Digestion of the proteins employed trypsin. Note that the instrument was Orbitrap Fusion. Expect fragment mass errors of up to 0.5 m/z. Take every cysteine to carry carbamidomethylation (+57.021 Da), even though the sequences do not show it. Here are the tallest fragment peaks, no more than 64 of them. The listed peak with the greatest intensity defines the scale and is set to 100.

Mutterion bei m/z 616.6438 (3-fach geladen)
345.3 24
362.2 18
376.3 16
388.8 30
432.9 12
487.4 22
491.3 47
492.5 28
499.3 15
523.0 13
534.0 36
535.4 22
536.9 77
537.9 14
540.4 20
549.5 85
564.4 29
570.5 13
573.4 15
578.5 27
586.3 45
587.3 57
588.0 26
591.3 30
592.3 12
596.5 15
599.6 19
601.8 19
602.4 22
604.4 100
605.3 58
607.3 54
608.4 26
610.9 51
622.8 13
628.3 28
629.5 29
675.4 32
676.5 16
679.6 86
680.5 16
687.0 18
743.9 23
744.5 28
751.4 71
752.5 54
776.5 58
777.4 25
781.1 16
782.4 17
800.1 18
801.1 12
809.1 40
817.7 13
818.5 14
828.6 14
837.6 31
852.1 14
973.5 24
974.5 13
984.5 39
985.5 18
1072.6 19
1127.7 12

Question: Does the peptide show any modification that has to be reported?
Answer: No modification to report.

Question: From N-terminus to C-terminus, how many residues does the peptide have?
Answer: 17 residues in total.

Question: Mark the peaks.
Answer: 362.2 [y3+ +NTK], 491.3 [y4+ +E], 604.4 [y5+ +L], 675.4 [y6+ +A], 776.5 [y7+ +T], 388.8 [y7++], 973.5 [b9+], 487.4 [b9++], 1072.6 [b10+ +V], 536.9 [b10++], 587.3 [b11++ +T], 622.8 [b12++ +A], 679.6 [b13++ +L], 345.3 [b3+ or y3-NH3+], 610.9 [parent-H2O+++], 676.5 [y6+ M+1], 777.4 [y7+ M+1], 974.5 [b9+ M+1]

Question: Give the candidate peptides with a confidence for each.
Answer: NVMQADKDAVTALENTK (confidence 0.99)

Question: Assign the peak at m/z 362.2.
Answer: The signal at m/z 362.2 is annotated y3+: the last 3 residues (NTK), charge 1+.

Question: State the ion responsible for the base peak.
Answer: The signal at m/z 604.4 is annotated y5+: the last 5 residues (LENTK), charge 1+.

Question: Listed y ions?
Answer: y3, y4, y5, y6 and y7.

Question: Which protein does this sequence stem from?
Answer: Peptidoglycan DD-metalloendopeptidase family protein (B2M23_00220, A0AAC9QQD0), residues 141 to 157 (shared; other genes: 1).